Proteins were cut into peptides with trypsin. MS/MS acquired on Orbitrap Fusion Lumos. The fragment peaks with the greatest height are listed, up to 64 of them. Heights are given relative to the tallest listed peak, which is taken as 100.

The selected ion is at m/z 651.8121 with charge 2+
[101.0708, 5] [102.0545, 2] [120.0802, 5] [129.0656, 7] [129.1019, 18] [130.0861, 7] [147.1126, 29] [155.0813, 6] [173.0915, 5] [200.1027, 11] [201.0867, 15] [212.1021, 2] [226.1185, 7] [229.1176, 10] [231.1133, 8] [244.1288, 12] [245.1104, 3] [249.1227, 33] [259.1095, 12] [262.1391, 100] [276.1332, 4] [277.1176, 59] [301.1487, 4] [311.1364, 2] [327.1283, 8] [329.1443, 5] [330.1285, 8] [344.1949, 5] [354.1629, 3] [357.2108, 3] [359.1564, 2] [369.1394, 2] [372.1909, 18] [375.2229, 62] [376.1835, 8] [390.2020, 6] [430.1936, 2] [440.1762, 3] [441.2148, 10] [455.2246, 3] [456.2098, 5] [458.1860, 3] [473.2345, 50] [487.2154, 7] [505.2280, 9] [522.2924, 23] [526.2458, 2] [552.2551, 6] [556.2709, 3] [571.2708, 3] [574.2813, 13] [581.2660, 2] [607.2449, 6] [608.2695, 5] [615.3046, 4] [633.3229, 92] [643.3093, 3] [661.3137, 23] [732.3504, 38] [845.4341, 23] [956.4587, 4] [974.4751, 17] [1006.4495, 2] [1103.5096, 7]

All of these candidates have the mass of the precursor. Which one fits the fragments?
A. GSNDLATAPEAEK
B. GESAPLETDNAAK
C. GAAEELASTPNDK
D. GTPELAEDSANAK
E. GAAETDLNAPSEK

Answer: C

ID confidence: 99%
Annotated peaks:
  101.0708 a2
  102.0545 immonium E
  129.0656 b2
  129.1019 y1-H2O
  130.0861 y1-NH3
  147.1126 y1
  173.0915 int(AE-CO)
  200.1027 b3
  201.0867 int(AE)
  212.1021 int(PN)
  244.1288 y2-H2O
  245.1104 y2-NH3
  262.1391 y2
  301.1487 a4
  311.1364 b4-H2O
  327.1283 int(PND)
  329.1443 b4
  330.1285 int(AEE)
  359.1564 y3-NH3
  376.1835 y3
  430.1936 a5
  440.1762 b5-H2O
  455.2246 y4-H2O
  456.2098 y4-NH3
  458.1860 b5
  473.2345 y4
  556.2709 y5-H2O
  571.2708 b6
  574.2813 y5
  661.3137 y6
  732.3504 y7
  845.4341 y8
  956.4587 y9-H2O
  974.4751 y9
  1103.5096 y10